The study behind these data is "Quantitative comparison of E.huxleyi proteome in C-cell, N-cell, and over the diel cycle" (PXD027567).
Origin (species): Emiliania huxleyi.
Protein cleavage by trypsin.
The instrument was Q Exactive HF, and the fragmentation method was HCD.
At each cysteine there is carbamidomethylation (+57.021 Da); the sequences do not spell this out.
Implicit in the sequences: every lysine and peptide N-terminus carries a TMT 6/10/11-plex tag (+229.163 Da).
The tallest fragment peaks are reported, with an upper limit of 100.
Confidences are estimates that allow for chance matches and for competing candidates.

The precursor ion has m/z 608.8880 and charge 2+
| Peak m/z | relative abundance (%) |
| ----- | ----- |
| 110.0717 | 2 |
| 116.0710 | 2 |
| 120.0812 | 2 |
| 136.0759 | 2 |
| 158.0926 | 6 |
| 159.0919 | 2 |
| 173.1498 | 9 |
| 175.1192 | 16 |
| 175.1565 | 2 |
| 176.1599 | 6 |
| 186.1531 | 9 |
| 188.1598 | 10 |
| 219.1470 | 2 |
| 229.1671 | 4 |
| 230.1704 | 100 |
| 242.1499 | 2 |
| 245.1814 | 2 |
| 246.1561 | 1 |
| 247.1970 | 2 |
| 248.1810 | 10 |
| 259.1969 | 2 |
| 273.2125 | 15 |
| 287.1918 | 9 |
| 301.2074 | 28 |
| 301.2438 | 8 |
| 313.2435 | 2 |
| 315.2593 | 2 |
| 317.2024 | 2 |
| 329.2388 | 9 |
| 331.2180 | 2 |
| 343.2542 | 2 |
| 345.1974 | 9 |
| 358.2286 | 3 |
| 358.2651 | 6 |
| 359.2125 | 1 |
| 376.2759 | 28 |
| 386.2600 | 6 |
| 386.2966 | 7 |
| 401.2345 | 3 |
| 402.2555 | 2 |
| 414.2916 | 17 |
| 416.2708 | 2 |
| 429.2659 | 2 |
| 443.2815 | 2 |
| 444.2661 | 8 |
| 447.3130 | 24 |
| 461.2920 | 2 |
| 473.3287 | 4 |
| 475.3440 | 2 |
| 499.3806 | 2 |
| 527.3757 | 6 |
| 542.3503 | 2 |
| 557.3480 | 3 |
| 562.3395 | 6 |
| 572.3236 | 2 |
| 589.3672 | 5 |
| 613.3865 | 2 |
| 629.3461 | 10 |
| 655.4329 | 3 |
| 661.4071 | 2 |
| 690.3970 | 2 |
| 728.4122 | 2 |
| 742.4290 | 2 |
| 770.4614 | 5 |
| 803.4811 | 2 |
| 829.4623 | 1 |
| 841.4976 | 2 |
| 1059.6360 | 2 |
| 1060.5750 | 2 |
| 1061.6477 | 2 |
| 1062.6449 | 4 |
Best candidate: AILQDAK, probability 0.99
Elemental formula: C49[13C]8H99N11[15N]2O15; Monoisotopic mass: 1215.7593 Da; Explained intensity: 54%; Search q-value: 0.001; Protein match: Uncharacterized protein (EMIHUDRAFT_111914, R1F385); Position in protein: 179-185; Order taken from the database: none
Ion assignments:
m/z 230.1704: whole tag
m/z 273.2125: a1
m/z 301.2074: b1
m/z 358.2651: y1-H2O
m/z 376.2759: y1
m/z 386.2966: a2
m/z 414.2916: b2
m/z 447.3130: y2
m/z 499.3806: a3
m/z 527.3757: b3
m/z 562.3395: y3
m/z 655.4329: b4
m/z 690.3970: y4
m/z 770.4614: b5
m/z 803.4811: y5
m/z 841.4976: b6